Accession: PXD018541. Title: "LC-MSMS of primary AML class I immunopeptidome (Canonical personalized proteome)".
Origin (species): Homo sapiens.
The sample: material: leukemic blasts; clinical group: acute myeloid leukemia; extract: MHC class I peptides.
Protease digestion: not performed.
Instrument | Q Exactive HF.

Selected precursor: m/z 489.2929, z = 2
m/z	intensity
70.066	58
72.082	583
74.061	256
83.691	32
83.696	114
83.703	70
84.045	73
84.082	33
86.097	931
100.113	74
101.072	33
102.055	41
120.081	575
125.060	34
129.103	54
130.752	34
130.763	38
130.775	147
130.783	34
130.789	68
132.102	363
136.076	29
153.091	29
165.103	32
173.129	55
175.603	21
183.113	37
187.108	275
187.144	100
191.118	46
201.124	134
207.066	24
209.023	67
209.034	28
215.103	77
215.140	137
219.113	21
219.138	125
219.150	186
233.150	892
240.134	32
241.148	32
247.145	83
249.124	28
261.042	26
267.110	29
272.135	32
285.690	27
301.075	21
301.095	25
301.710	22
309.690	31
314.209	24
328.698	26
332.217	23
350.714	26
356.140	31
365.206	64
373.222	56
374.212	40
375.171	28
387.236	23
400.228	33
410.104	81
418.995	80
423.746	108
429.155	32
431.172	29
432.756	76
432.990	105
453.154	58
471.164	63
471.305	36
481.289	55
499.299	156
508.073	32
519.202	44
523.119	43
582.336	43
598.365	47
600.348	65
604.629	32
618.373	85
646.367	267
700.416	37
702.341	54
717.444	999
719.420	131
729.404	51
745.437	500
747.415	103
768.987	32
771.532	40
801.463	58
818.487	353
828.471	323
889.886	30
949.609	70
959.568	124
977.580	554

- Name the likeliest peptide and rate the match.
  1) DRKVFVTL - 0.99

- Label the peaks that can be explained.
  * 72.082 = imm(V)
* 74.061 = imm(T)
* 84.082 = imm(K-17)
* 86.097 = imm(L/I)
* 120.081 = imm(F)
* 132.102 = y1
* 173.129 = internal VT-28
* 183.113 = internal VT-18
* 201.124 = internal VT
* 215.140 = y2-18
* 219.150 = internal VF-28
* 233.150 = y2
* 241.148 = b4-18^2+
* 247.145 = internal VF
* 272.135 = b2
* 314.209 = y3-18
* 332.217 = y3
* 373.222 = b6^2+
* 400.228 = b3
* 423.746 = b7^2+
* 471.305 = a4
* 481.289 = b4-18
* 499.299 = b4
* 618.373 = a5
* 646.367 = b5
* 717.444 = a6
* 745.437 = b6
* 828.471 = b7-18
* 977.580 = precursor